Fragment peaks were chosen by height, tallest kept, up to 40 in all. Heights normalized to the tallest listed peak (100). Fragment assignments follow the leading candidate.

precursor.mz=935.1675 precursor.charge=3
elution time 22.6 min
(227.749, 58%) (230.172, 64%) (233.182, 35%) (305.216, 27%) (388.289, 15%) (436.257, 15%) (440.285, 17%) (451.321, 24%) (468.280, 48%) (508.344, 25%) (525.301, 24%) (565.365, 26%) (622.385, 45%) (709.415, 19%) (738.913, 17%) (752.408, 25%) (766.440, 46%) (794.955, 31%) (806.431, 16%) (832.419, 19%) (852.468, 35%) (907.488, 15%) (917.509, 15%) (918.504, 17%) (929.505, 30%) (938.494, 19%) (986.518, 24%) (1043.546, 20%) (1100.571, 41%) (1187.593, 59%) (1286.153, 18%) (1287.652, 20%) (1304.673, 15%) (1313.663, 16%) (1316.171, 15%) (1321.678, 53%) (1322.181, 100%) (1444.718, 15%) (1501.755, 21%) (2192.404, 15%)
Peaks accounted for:
451.321	y(1)
508.344	y(2)
565.365	y(3)
622.385	y(4)
709.415	y(5)
766.440	y(6)
929.505	y(7)
986.518	y(8)
1043.546	y(9)
1100.571	y(10)
1187.593	y(11)
1501.755	y(15)
468.280	b(1)
525.301	b(2)
752.408	b(11)^2
852.468	b(13)^2
440.285	a(1)
305.216	tag ion
Possible peptides:
1. [+304.2071]-YGSGGGSK[+304.2071]GGSISGGGYGSGGGK[+304.2071] | 0.99
Calculated monoisotopic mass: 2802.4718 Da
Matched intensity: 48%
Bonds covered: 15 of 22
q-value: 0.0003
Protein: Keratin, type II cytoskeletal 2 epidermal (KRT2, P35908)
Location: 573-595
Taxon: Homo sapiens
Precursor neutral mass: 2802.481 Da
Stretches of unproven order: S3-K8, G9-S11

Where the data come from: The sample was sourced from Homo sapiens. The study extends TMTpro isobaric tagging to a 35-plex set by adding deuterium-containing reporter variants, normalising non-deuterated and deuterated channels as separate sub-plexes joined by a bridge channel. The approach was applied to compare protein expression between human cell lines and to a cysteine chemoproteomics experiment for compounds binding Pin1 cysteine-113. Sample conditions: material: cells. The proteins had been digested by trypsin. Fragmentation was done with HCD.